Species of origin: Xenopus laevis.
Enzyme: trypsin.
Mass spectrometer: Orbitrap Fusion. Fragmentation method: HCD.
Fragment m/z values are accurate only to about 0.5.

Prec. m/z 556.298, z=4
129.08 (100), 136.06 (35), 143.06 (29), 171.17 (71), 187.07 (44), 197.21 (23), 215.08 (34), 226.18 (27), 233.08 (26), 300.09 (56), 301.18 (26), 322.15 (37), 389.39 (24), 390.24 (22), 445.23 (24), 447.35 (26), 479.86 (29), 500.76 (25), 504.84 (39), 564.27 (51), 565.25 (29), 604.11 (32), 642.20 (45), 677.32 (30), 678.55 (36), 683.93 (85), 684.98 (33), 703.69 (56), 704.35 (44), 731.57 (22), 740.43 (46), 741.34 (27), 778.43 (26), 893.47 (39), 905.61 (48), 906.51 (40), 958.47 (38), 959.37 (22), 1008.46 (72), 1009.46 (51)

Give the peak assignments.
a2+	143.06
b2+	171.17
b3+	300.09
y2+	322.15
y7++	447.35
b10++	500.76
y8++	504.84
y4+	564.27
y16+++	604.11
y5+	677.32
y12++	683.93
y19+++	703.69
y13-H2O++	731.57
y13++	740.43
y6+	778.43
y7+	893.47
y16++	905.61
y8+	1008.46
y8+ isotope	1009.46

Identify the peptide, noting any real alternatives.
LGEISDKIGSTIDDTINKFR
Estimated probability: 0.99